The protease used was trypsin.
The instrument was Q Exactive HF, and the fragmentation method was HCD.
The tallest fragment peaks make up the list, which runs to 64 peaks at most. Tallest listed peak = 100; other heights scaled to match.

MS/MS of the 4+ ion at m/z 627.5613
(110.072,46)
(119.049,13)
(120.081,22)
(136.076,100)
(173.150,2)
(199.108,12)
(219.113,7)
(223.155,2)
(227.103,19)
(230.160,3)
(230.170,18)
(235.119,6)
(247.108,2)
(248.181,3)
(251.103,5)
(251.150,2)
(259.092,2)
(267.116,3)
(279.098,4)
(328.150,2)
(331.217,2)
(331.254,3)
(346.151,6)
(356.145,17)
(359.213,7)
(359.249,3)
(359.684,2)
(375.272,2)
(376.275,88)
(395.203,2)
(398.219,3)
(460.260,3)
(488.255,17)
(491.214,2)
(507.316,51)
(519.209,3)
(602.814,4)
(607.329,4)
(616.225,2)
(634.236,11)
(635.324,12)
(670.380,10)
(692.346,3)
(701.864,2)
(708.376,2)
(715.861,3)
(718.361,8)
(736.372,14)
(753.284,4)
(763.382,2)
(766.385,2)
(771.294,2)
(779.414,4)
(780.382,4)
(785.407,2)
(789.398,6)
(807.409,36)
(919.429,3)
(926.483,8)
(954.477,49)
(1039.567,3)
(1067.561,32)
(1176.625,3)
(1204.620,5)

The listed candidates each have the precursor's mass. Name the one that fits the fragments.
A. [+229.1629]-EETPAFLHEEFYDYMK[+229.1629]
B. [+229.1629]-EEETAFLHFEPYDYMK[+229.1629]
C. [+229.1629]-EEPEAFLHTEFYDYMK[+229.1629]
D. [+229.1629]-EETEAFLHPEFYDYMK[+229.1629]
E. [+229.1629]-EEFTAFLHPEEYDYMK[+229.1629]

Answer: E ([+229.1629]-EEFTAFLHPEEYDYMK[+229.1629]). In terms of matched b and y ions, the counts are 8 for A, 9 for B, 8 for C, 9 for D and 16 for E.

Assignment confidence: 99%
What each peak is:
376.275: y1
507.316: y2
670.380: y3
785.407: y4
359.213: b1
488.255: b2
635.324: b3
736.372: b4
807.409: b5
954.477: b6
1067.561: b7
1204.620: b8
602.814: b8^2+
715.861: b10^2+
780.382: b11^2+
919.429: b13^2+
359.249: y1-NH3
718.361: b4-H2O
789.398: b5-H2O
331.217: a1
460.260: a2
607.329: a3
708.376: a4
779.414: a5
926.483: a6
1039.567: a7
1176.625: a8
199.108: internal PE-CO
219.113: internal AF
223.155: internal LH-CO
227.103: internal PE
235.119: internal HP
251.103: internal YD-CO
251.150: internal LH
259.092: internal EE
279.098: internal YD
356.145: internal PEE
398.219: internal FLH
519.209: internal PEEY
634.236: internal PEEYD
110.072: immonium H
120.081: immonium F
136.076: immonium Y
230.170: tag ion